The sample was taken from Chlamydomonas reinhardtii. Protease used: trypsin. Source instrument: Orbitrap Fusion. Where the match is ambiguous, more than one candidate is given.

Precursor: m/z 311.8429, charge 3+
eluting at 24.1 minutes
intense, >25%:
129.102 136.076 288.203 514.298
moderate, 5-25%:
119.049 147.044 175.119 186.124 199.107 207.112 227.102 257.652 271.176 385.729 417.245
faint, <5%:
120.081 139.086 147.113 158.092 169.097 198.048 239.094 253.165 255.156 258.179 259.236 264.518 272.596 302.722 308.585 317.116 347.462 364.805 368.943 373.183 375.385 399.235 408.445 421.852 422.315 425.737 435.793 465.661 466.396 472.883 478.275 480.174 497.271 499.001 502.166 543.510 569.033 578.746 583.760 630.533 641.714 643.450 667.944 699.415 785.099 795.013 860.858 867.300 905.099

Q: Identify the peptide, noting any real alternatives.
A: YAGKPELR (secure)

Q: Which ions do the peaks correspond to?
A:
136.076	Imm-Y
158.092	y1-NH3
175.119	y1
186.124	internal GK
199.107	internal PE-CO
207.112	a2
227.102	internal PE
257.652	y4^2
271.176	y2-NH3
288.203	y2
385.729	y7^2
399.235	y3-H2O
417.245	y3
497.271	y4-NH3
514.298	y4
699.415	y6

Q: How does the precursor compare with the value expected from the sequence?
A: The expected m/z is 311.8433, making the error -1.2 ppm.

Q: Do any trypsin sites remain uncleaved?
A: The peptide contains none.

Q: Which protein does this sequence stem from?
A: DUF7605 domain-containing protein (CHLRE_06g278087v5, A0A2K3DNT0), residues 224 to 231.